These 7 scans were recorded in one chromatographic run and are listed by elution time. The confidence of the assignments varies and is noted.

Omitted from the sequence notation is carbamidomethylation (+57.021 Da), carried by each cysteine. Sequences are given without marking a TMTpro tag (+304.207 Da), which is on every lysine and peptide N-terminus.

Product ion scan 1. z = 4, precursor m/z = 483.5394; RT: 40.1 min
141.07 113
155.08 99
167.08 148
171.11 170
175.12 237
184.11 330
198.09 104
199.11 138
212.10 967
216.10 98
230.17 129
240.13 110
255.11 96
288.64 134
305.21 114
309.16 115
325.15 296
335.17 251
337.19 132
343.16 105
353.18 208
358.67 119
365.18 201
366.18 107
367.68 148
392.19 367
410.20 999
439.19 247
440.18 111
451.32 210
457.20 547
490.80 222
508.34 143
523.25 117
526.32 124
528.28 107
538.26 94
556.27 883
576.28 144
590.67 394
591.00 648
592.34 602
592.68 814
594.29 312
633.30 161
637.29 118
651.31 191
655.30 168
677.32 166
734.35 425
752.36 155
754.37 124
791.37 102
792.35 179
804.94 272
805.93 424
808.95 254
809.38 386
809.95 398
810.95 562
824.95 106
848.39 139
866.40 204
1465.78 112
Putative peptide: not identified

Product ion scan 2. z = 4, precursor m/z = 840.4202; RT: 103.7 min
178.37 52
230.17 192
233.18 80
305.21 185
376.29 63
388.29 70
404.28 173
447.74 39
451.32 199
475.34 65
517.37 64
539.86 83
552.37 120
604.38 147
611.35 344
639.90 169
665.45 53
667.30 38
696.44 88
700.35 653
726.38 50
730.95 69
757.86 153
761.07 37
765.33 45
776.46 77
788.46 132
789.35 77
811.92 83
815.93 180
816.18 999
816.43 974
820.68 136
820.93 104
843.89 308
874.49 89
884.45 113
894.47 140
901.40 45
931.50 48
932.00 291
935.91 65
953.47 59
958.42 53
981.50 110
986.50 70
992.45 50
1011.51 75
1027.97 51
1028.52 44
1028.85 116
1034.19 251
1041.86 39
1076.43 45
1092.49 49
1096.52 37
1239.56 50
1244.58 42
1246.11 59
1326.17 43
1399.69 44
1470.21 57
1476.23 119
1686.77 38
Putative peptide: no peptide assigned

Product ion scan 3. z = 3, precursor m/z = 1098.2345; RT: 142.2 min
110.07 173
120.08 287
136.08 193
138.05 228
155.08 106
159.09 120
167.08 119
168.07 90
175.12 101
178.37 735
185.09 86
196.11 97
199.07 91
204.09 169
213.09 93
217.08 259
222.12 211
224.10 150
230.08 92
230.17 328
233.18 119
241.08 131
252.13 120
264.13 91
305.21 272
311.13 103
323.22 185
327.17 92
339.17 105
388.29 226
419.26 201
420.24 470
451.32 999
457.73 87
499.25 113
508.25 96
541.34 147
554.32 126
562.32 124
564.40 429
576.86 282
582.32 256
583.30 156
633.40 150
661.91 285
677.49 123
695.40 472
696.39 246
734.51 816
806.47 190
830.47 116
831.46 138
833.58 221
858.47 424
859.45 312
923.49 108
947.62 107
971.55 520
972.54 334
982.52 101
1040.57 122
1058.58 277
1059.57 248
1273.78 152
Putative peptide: NYLYLSPSGNTS[Phospho]PPGSPTQNVGLLK
Estimated probability: 0.50
Runners-up: NYLYLSPS[Phospho]GNTSPPGSPTQNVGLLK - 0.20; NYLYLS[Phospho]PSGNTSPPGSPTQNVGLLK - 0.05; NYLYLSPSGNT[Phospho]SPPGSPTQNVGLLK - 0.05; none of these - 0.20
Protein match: Tumor protein D52 (Tpd52, Q62393)
Ion assignments, taking the likeliest candidate:
110.07 173 unknown
120.08 287 unknown
136.08 193 imm(Y)
138.05 228 unknown
155.08 106 unknown
159.09 120 unknown
167.08 119 unknown
168.07 90 unknown
175.12 101 unknown
178.37 735 unknown
185.09 86 unknown
196.11 97 unknown
199.07 91 unknown
204.09 169 unknown
213.09 93 unknown
217.08 259 unknown
222.12 211 unknown
224.10 150 unknown
230.08 92 unknown
230.17 328 unknown
233.18 119 unknown
241.08 131 unknown
252.13 120 internal PPG
264.13 91 unknown
305.21 272 cleaved tag
311.13 103 unknown
323.22 185 unknown
327.17 92 internal PTQ
339.17 105 internal PPGS
388.29 226 unknown
419.26 201 b1+
420.24 470 unknown
451.32 999 y1+
457.73 87 unknown
499.25 113 unknown
508.25 96 unknown
541.34 147 unknown
554.32 126 a2+
562.32 124 unknown
564.40 429 y2+
576.86 282 unknown
582.32 256 b2+
583.30 156 unknown
633.40 150 unknown
661.91 285 unknown
677.49 123 y3+
695.40 472 b3+
696.39 246 unknown
734.51 816 y4+
806.47 190 y13++
830.47 116 a4+
831.46 138 unknown
833.58 221 y5+
858.47 424 b4+
859.45 312 unknown
923.49 108 unknown
947.62 107 y6+
971.55 520 b5+
972.54 334 unknown
982.52 101 unknown
1040.57 122 b6-H2O+
1058.58 277 b6+
1059.57 248 unknown
1273.78 152 y9+

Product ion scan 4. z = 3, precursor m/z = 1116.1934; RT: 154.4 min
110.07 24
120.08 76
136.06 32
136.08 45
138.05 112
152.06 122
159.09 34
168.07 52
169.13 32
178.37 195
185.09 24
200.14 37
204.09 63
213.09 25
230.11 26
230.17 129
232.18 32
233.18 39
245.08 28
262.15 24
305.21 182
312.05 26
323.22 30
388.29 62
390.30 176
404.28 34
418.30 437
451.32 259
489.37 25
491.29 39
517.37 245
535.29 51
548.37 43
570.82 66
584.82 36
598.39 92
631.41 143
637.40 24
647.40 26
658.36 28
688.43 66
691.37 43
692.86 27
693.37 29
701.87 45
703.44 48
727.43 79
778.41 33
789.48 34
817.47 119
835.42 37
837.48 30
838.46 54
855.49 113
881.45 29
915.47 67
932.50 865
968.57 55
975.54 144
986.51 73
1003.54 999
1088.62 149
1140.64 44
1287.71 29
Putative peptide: RIEGGSSNVFS[Phospho]M[Oxidation]FEQT[Phospho]QIQEFK
Estimated probability: 0.25
Runners-up: RIEGGSS[Phospho]NVFSM[Oxidation]FEQT[Phospho]QIQEFK - 0.20; RIEGGSS[Phospho]NVFS[Phospho]M[Oxidation]FEQTQIQEFK - 0.15; RIEGGS[Phospho]SNVFSM[Oxidation]FEQT[Phospho]QIQEFK - 0.15; none of these - 0.25
Ion assignments, taking the likeliest candidate:
110.07 24 unknown
120.08 76 imm(F)
136.06 32 unknown
136.08 45 unknown
138.05 112 unknown
152.06 122 unknown
159.09 34 unknown
168.07 52 unknown
169.13 32 unknown
178.37 195 unknown
185.09 24 unknown
200.14 37 unknown
204.09 63 unknown
213.09 25 unknown
230.11 26 unknown
230.17 129 unknown
232.18 32 unknown
233.18 39 unknown
245.08 28 unknown
262.15 24 unknown
305.21 182 cleaved tag
312.05 26 unknown
323.22 30 unknown
388.29 62 unknown
390.30 176 unknown
404.28 34 unknown
418.30 437 unknown
451.32 259 y1+
489.37 25 unknown
491.29 39 unknown
517.37 245 unknown
535.29 51 unknown
548.37 43 unknown
570.82 66 unknown
584.82 36 unknown
598.39 92 y2+
631.41 143 unknown
637.40 24 unknown
647.40 26 unknown
658.36 28 unknown
688.43 66 unknown
691.37 43 unknown
692.86 27 unknown
693.37 29 unknown
701.87 45 unknown
703.44 48 b3+
727.43 79 y3+
778.41 33 unknown
789.48 34 unknown
817.47 119 unknown
835.42 37 unknown
837.48 30 y4-H2O+
838.46 54 y4-NH3+
855.49 113 y4+
881.45 29 unknown
915.47 67 unknown
932.50 865 unknown
968.57 55 y5+
975.54 144 unknown
986.51 73 unknown
1003.54 999 unknown
1088.62 149 unknown
1140.64 44 unknown
1287.71 29 unknown

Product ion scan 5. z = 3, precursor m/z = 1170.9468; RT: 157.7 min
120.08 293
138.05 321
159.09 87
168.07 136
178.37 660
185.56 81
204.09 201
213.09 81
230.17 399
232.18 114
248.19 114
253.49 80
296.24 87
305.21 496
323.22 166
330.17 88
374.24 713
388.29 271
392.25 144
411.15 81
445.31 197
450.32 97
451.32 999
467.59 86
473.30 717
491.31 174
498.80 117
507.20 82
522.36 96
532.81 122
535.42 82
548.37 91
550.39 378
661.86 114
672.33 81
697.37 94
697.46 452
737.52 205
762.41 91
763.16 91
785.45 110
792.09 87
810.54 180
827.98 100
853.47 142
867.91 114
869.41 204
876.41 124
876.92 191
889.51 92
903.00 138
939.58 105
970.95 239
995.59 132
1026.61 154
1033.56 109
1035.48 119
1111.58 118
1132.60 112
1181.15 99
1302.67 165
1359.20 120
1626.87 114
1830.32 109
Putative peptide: SVPNT[Phospho]PLRPNQQSVFNSSFSELFVK
Estimated probability: 0.90
Bonds covered: 8 of 24; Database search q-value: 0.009; Protein match: Thyroid hormone receptor interactor 11 (Trip11, B2RY51)
Ion assignments:
120.08 293 imm(F)
138.05 321 unknown
159.09 87 unknown
168.07 136 unknown
178.37 660 unknown
185.56 81 unknown
204.09 201 unknown
213.09 81 unknown
230.17 399 unknown
232.18 114 unknown
248.19 114 unknown
253.49 80 unknown
296.24 87 unknown
305.21 496 cleaved tag
323.22 166 unknown
330.17 88 internal SEL
374.24 713 unknown
388.29 271 unknown
392.25 144 b1+
411.15 81 unknown
445.31 197 unknown
450.32 97 unknown
451.32 999 y1+
467.59 86 unknown
473.30 717 b2-H2O+
491.31 174 b2+
498.80 117 unknown
507.20 82 unknown
522.36 96 unknown
532.81 122 unknown
535.42 82 unknown
548.37 91 unknown
550.39 378 y2+
661.86 114 unknown
672.33 81 unknown
697.37 94 unknown
697.46 452 y3+
737.52 205 unknown
762.41 91 unknown
763.16 91 unknown
785.45 110 b5-H3PO4+
792.09 87 unknown
810.54 180 y4+
827.98 100 unknown
853.47 142 b13-H3PO4++
867.91 114 unknown
869.41 204 unknown
876.41 124 unknown
876.92 191 unknown
889.51 92 unknown
903.00 138 b14-H3PO4++
939.58 105 y5+
970.95 239 unknown
995.59 132 b7-H3PO4+
1026.61 154 y6+
1033.56 109 b16-H3PO4++
1035.48 119 unknown
1111.58 118 unknown
1132.60 112 unknown
1181.15 99 unknown
1302.67 165 unknown
1359.20 120 unknown
1626.87 114 unknown
1830.32 109 unknown

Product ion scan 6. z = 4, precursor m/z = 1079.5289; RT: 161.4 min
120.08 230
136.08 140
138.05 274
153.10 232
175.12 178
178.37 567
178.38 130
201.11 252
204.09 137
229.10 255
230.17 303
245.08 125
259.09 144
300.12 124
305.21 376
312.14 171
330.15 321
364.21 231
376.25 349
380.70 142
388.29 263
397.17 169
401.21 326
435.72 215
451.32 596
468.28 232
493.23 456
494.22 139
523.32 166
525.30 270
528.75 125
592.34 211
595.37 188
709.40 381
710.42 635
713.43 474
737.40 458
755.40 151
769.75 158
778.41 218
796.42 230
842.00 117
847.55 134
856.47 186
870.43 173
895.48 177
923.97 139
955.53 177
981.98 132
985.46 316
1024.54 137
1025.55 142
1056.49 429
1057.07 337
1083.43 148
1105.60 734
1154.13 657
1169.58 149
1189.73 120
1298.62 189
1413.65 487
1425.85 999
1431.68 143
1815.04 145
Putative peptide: AFS[Phospho]YDDALEDPAPMTPPPSDMGSIPWKPVIPER
Estimated probability: 0.99
Bonds covered: 11 of 32; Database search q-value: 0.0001
Ion assignments:
120.08 230 imm(F)
136.08 140 imm(Y)
138.05 274 unknown
153.10 232 unknown
175.12 178 y1+
178.37 567 unknown
178.38 130 unknown
201.11 252 internal PM-CO
204.09 137 unknown
229.10 255 internal PM
230.17 303 unknown
245.08 125 internal ED
259.09 144 unknown
300.12 124 internal PSD
305.21 376 cleaved tag
312.14 171 internal PMT-H2O
330.15 321 internal PMT
364.21 231 unknown
376.25 349 b1+
380.70 142 unknown
388.29 263 unknown
397.17 169 internal PPSD
401.21 326 y3+
435.72 215 unknown
451.32 596 unknown
468.28 232 unknown
493.23 456 unknown
494.22 139 internal PPPSD
523.32 166 b2+
525.30 270 unknown
528.75 125 unknown
592.34 211 b3-H3PO4+
595.37 188 unknown
709.40 381 unknown
710.42 635 y6+
713.43 474 y9++
737.40 458 y17+++
755.40 151 b4-H3PO4+
769.75 158 y18+++
778.41 218 unknown
796.42 230 unknown
842.00 117 y12++
847.55 134 unknown
856.47 186 unknown
870.43 173 b5-H3PO4+
895.48 177 unknown
923.97 139 unknown
955.53 177 unknown
981.98 132 unknown
985.46 316 b6-H3PO4+
1024.54 137 unknown
1025.55 142 unknown
1056.49 429 b7-H3PO4+
1057.07 337 y16++
1083.43 148 b6+
1105.60 734 y17++
1154.13 657 y18++
1169.58 149 b8-H3PO4+
1189.73 120 unknown
1298.62 189 b9-H3PO4+
1413.65 487 b10-H3PO4+
1425.85 999 y9+
1431.68 143 unknown
1815.04 145 unknown

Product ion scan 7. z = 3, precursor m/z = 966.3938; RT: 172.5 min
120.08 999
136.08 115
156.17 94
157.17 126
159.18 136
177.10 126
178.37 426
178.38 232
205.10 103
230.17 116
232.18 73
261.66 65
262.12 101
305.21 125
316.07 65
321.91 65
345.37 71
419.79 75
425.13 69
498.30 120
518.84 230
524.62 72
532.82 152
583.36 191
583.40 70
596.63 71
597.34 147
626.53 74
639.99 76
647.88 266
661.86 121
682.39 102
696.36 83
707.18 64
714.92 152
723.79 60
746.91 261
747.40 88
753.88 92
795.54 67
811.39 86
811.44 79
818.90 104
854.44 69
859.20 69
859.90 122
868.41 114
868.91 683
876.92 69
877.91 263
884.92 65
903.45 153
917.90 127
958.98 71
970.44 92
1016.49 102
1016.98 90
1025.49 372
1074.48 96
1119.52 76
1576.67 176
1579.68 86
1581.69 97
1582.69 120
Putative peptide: none found

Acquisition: Sample: Mus musculus. Recorded for this sample: material: pancreas tissue; extract: phosphopeptide enrichment (Fe-NTA). Protease for the digest: trypsin. How were the spectra acquired? On Orbitrap Fusion Lumos, using HCD.